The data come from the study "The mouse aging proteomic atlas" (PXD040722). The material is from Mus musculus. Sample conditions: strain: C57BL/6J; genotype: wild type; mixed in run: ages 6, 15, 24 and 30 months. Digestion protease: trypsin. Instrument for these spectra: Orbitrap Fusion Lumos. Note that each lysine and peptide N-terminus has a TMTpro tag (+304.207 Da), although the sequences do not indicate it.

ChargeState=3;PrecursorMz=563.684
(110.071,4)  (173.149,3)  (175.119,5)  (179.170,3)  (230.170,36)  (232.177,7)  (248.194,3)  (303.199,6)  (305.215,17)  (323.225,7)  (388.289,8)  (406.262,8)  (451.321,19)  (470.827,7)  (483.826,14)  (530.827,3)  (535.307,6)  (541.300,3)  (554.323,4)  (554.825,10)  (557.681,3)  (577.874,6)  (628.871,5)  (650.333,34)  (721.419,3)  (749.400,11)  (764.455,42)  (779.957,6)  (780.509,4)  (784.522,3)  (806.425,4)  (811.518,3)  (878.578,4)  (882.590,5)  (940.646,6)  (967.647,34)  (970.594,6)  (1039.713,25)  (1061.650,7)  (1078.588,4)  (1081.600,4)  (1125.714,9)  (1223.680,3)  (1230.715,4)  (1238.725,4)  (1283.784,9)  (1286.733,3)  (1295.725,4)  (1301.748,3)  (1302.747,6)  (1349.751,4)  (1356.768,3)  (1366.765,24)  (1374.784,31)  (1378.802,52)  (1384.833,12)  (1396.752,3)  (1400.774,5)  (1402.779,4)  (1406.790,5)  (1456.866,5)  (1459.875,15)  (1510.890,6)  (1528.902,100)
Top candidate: TEDVGKK
Reliability: 99%
Molecular formula: C56[13C]21H132N12[15N]6O22
Calculated monoisotopic mass: 1688.0290 Da
Intensity explained: 23%
Organism: Mus musculus
Order taken from the database: none
Peak labels:
  305.215 whole tag
  406.262 b1
  451.321 y1
  470.827 y3²⁺
  535.307 b2
  557.681 precursor-H2O³⁺
  577.874 y5²⁺
  650.333 b3
  749.400 b4
  806.425 b5
  940.646 y3
  1039.713 y4
  1238.725 b6
  1283.784 y6